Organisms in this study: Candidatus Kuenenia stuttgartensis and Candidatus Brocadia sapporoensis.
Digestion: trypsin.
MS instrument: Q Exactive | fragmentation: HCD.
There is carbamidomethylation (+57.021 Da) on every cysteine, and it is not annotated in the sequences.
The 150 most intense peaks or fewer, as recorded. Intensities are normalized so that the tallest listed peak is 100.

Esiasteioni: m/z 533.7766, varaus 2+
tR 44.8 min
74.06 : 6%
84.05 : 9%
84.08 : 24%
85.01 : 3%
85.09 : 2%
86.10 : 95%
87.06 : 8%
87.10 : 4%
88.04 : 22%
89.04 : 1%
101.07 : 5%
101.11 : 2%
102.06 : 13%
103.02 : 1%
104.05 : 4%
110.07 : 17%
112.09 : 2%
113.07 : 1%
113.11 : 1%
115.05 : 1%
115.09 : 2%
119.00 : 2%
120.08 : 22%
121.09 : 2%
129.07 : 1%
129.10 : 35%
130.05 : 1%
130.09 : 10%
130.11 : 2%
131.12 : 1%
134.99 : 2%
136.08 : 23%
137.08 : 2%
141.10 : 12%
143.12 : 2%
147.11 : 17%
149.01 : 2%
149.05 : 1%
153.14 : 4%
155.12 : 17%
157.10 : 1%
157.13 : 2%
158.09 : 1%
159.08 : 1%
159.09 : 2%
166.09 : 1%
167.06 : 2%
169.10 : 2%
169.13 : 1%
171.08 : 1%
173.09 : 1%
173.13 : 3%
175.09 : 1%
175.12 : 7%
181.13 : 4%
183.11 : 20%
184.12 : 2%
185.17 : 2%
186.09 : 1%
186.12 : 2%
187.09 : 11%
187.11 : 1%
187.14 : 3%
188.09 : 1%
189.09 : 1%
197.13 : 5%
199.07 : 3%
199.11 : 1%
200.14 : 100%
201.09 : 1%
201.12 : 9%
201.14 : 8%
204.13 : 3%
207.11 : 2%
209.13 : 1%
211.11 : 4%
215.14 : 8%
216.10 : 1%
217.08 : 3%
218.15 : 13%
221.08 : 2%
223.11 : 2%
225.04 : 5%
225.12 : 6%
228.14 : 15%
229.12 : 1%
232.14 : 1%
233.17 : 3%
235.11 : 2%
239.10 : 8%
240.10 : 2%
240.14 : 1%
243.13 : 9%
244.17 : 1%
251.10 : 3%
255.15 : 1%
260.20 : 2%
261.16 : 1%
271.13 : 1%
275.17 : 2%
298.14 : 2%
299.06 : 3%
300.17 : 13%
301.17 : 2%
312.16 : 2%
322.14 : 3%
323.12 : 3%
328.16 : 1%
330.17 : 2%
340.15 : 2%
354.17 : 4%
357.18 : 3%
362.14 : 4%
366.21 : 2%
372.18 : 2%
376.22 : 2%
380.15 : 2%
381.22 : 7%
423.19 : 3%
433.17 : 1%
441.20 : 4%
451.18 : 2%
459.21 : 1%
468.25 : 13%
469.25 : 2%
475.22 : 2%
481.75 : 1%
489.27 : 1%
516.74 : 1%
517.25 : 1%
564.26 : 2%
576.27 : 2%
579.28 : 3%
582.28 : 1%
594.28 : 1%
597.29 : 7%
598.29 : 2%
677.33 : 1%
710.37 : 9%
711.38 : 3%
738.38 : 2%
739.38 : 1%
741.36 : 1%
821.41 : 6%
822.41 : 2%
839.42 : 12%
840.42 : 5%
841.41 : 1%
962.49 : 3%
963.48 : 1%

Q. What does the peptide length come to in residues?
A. 9 residues long.

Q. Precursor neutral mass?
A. 1065.539 Da, found by subtracting 1.00728 from the m/z and multiplying the difference by 2.

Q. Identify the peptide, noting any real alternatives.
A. NIELESYAK - 0.99

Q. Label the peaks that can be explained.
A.
mz,ion
200.14,a2
86.10,imm L/I
129.10,y1-H2O
84.08,imm K-NH3
136.08,imm Y
147.11,y1
228.14,b2
102.06,imm E
468.25,y4
218.15,y2
839.42,y7
130.09,y1-NH3
201.12,y2-NH3
84.05,imm E-H2O
710.37,y6
243.13,internal IE
87.06,a1
215.14,internal IE-CO
201.14,a2 isotope
597.29,y5
381.22,y3
821.41,y7-H2O
225.12,internal IE-H2O
840.42,y7 isotope
87.10,imm L/I isotope
362.14,internal ESY-H2O
211.11,b2-NH3
354.17,internal ELE-H2O
217.08,internal ES
357.18,b3
711.38,y6 isotope
199.07,internal ES-H2O
251.10,internal SY
579.28,y5-H2O
322.14,internal SYA
372.18,internal ELE
822.41,y7-H2O isotope
469.25,y4 isotope
330.17,internal LES
207.11,internal YA-CO
312.16,internal LES-H2O
101.11,imm K
223.11,internal SY-CO
380.15,internal ESY
130.11,y1-H2O isotope
235.11,internal YA
598.29,y5 isotope
451.18,internal ESYA
137.08,imm Y isotope
340.15,b3-NH3
85.09,imm K-NH3 isotope
459.21,internal ELES
582.28,b5-NH3
189.09,internal ES-CO

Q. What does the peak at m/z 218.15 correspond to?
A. The annotation at m/z 218.15 is y2, which stands for the last 2 residues (AK), charge 1+.